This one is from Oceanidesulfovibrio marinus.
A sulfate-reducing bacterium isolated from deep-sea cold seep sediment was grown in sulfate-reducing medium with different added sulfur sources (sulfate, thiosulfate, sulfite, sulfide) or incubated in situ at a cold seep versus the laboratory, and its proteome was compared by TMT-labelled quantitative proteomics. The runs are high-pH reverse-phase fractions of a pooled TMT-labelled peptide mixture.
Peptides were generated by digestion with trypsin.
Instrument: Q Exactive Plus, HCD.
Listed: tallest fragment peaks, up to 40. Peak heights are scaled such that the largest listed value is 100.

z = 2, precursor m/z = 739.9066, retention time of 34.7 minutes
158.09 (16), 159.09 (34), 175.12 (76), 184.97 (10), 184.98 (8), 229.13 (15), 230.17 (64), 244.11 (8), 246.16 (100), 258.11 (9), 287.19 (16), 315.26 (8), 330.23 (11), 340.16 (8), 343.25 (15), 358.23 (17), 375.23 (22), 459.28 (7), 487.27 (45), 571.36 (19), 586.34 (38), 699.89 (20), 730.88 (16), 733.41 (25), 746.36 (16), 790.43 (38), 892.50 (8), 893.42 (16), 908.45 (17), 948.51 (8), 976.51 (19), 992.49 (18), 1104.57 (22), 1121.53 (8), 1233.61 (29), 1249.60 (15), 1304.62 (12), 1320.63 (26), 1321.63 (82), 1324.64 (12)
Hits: {"(+229.16)-ILDGTYPDTVR": "confident"}
Mods: a TMT 6/10/11-plex tag on the N-terminus; Molecular formula: C63[13C]4H108N15[15N]O21; Calculated mass: 1477.7979 Da; Measured neutral mass: 1477.799 Da; Order not fixed by the main ion series: L2-D3, G4-Y6, P7-D8, T9-V10
Peak annotations: {"158.09": "y1-NH3+", "175.12": "y1+", "230.17": "cleaved tag", "315.26": "a1+", "343.25": "b1+", "375.23": "y3+", "571.36": "b3+", "892.50": "b6+", "908.45": "y8+", "1104.57": "b8+"}
Looks chimeric with: (+229.16)-GAEVFGWQEAR [z=2] - y2+ 246.16, b2+ 358.23, b3+ 487.27, b4+ 586.34, b5+ 733.41, y6+ 746.36, b6+ 790.43, y7+ 893.42, b7+ 976.51, y8+ 992.49, y9+ 1121.53, b9+ 1233.61